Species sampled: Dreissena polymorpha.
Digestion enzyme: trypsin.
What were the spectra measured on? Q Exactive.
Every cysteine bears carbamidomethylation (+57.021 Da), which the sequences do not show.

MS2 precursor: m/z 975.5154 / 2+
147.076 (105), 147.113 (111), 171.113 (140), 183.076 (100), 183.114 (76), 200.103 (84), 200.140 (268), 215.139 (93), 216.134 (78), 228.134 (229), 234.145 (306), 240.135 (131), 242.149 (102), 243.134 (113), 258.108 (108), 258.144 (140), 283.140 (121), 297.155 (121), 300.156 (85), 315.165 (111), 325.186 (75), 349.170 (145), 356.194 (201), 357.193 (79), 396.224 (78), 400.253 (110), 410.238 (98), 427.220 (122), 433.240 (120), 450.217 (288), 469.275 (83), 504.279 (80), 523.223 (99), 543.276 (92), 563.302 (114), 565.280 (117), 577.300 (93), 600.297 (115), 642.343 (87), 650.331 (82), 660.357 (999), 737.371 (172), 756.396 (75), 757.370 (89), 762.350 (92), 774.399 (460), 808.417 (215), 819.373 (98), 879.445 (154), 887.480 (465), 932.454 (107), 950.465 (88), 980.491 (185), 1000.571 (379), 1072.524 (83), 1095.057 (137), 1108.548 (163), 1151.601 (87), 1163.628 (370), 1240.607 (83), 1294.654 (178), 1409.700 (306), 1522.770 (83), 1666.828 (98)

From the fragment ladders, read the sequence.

Neutral mass 1949.016 Da (precursor m/z 975.5154, 2+).

y ladder as read from the C-terminus, with water plus a proton (19.018) as the base:
y1 147.113: +128.095 = K
y2 234.145: +87.032 = S
y3 349.170: +115.025 = D
y4 450.217: +101.047 = T
y5 563.302: +113.085 = L/I
y6 660.357: +97.055 = P
y7 774.399: +114.042 = N
y8 887.480: +113.081 = L/I
y9 1000.571: +113.091 = L/I
y10 1163.628: +163.057 = Y
y11 1294.654: +131.026 = M
y12 1409.700: +115.046 = D
y13 1522.770: +113.070 = L/I
y15 1666.828: +144.058 = a gap (could be G + S, in either order)
From the last y ion to the intact peptide (MH+): 283.20 = an open gap

The b ions, taken from the N-terminus, build up from a proton (1.007):
b2 171.113: +170.106 = a gap (could be A + V, or G + L/I, in either order)
b? 950.465: +779.352 = an open gap

Joining the ladders at b 171.113 and y 1666.828: 113.09 = L/I

Sequence with mass gaps: {170.106}L{144.058}LDMYLLNPLTDSK. Any L could be I.

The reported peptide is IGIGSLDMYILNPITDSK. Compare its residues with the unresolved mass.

170.106: IG, 170.106 by calculation
144.058: GS, 144.053 by calculation
Calculated mass 1949.018 Da; observed 1949.016 Da.

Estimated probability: 0.99
Assigned peaks:
mz,ion
147.11,y1
234.15,y2
349.17,y3
450.22,y4
563.30,y5
660.36,y6
774.40,y7
887.48,y8
1000.57,y9
1163.63,y10
1294.65,y11
1409.70,y12
1522.77,y13
1666.83,y15
171.11,b2
950.47,b9
216.13,y2-H2O
642.34,y6-H2O
756.40,y7-H2O
757.37,y7-NH3
410.24,b5-H2O
932.45,b9-H2O
200.14,LN-CO internal
215.14,IT internal
228.13,LN internal
240.14,IGS-H2O internal
258.14,IGS internal
315.17,GIGS internal
325.19,LNP internal
427.22,PITD internal
504.28,YILN internal
523.22,LDMY internal